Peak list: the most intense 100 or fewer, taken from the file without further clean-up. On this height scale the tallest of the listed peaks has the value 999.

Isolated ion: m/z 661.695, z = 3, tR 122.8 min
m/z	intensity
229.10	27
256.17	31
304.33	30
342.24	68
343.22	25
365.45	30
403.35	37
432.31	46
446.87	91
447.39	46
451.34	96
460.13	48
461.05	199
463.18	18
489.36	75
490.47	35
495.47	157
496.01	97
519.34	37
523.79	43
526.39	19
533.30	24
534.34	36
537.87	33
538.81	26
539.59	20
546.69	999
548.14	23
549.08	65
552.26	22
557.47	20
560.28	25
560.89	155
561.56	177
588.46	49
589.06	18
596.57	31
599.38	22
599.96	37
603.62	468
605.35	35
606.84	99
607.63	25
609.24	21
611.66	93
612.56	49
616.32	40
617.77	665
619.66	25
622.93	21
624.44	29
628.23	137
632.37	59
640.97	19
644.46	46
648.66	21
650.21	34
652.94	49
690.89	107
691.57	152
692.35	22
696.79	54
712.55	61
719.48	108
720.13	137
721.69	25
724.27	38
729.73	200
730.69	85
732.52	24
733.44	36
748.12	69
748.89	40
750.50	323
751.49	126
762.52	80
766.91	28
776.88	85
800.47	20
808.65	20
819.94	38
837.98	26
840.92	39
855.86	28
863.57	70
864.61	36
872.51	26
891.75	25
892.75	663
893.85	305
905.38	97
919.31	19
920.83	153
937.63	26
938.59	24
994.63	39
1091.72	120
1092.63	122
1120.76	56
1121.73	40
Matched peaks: y_2 +ER (304.33) | y_6 (603.62) | y_7 +F (750.50) | y_8 +L (863.57) | y_9 +M (994.63) | y_10 +P (1091.72) | y_10++ (546.69) | y_11++ +Y (628.23) | b_4 (729.73) | b_5 +Y (892.75) | b_6++ +P (495.47) | b_7 +M (1120.76) | b_7++ (560.89) | b_8++ +L (617.77) | b_10++ +FG (719.48) | b_11++ +G (748.12) | b_12++ +G (776.88) | b_14++ +QE (905.38) | b_4 isotope (730.69) | y_7 isotope (751.49) | y_8 isotope (864.61) | b_5 isotope (893.85) | b_7 isotope (1121.73)
Likeliest peptide: (+304.21)-LTPLYPMLFGGGQER (0.99)
Explained intensity: 57%
Bond coverage: 11 of 14
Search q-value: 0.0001
Residues whose order the peaks leave open: L1-L4

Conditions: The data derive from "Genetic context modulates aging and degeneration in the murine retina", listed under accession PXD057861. The sample comes from Mus musculus. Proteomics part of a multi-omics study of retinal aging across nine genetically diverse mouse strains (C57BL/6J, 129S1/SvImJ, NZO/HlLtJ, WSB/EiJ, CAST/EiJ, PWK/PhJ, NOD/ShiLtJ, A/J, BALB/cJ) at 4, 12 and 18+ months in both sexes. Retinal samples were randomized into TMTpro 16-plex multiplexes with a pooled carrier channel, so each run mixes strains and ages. The protease here was trypsin. Note that the data were acquired on Orbitrap Eclipse with CID fragmentation. Fragment masses are of low resolution, good to about 0.5 m/z.